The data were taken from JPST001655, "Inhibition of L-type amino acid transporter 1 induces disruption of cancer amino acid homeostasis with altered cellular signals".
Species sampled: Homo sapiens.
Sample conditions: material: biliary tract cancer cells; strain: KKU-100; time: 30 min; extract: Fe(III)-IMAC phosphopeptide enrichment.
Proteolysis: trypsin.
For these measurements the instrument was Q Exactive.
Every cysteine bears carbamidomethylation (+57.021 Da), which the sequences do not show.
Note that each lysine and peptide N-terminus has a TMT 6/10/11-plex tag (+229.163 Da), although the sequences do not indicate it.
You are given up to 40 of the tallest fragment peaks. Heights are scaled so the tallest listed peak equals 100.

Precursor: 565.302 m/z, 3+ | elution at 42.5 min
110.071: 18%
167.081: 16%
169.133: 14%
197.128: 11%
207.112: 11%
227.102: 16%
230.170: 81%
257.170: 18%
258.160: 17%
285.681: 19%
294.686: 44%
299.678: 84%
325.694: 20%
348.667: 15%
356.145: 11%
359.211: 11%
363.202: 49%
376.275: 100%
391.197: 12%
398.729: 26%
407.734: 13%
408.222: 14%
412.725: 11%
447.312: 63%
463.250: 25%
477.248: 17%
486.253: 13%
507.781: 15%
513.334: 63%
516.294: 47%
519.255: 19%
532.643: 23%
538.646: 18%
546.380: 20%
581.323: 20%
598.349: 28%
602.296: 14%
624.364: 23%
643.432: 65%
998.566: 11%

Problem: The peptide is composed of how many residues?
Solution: It has 10 residues.

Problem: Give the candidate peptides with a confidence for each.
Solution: ERT(+79.97)PEEPVAK
Confidence: firm, 99%

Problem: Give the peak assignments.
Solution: 169.133: internal PV-CO, 197.128: internal PV, 227.102: internal PE, 230.170: whole tag, 258.160: b2 2+, 299.678: b3-H3PO4 2+, 348.667: b3 2+, 356.145: internal PEE, 359.211: b1, 376.275: y1, 412.725: b5-H3PO4 2+, 447.312: y2, 477.248: b6-H3PO4 2+, 532.643: p-H3PO4 3+, 546.380: y3, 598.349: b3-H3PO4, 643.432: y4, 998.566: y7

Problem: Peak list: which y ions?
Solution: y1, y2, y3, y4 and y7.

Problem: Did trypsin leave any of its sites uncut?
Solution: 1 left uncut: after R2.

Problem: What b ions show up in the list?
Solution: b1, b2 and b3.

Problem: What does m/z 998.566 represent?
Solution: Peak at m/z 998.566, assigned y7: the last 7 residues (PEEPVAK), charge 1+.